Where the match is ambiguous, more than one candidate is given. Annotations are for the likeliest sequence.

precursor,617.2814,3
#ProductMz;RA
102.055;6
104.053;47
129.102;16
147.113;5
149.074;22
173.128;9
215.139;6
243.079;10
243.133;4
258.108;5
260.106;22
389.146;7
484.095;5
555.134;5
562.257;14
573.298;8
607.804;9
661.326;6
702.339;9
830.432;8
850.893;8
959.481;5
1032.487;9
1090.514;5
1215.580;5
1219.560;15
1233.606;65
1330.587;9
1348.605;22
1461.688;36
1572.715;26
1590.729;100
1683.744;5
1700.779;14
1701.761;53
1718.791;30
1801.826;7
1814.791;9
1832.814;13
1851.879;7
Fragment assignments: 1590.73 y14 | 1701.76 y15-NH3 | 104.05 Imm-M | 1461.69 y13 | 1718.79 y15 | 1572.72 y14-H2O | 260.11 b2 | 1348.61 y12 | 129.10 y1-H2O | 1219.56 y11 | 1700.78 y15-H2O | 243.08 b2-NH3 | 1330.59 y12-H2O | 702.34 y7 | 830.43 y8 | 573.30 y6 | 850.89 y15-H2O++ | 389.15 b3 | 102.06 Imm-E | 215.14 internal EI-CO | 147.11 y1 | 1090.51 y10 | 959.48 y9 | 258.11 internal QE | 243.13 internal EI
First choice: MQEIEEMEKESGPGQK 99%
PTMs: none
Molecular formula: C75H124N20O30S2
Calculated mass: 1848.8234 Da
Precursor mass error: -0.5 ppm
Bonds covered: 11 of 15
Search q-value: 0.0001
Source protein: SRSF protein kinase 1 (SRPK1, Q96SB4)
Order taken from the database: S11-Q15

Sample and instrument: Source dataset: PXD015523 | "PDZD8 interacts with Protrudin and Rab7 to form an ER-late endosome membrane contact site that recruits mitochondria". Sample: Homo sapiens. Conditions of this sample: strain: HCT116; material: cells; treatment: DSP crosslinking; extract: immunoprecipitation, on-bead tryptic digest. Protease: trypsin. Instrument | Q Exactive Plus. These are deconvoluted peaks, so an ion of higher charge, the precursor included, can appear at its 1+ m/z.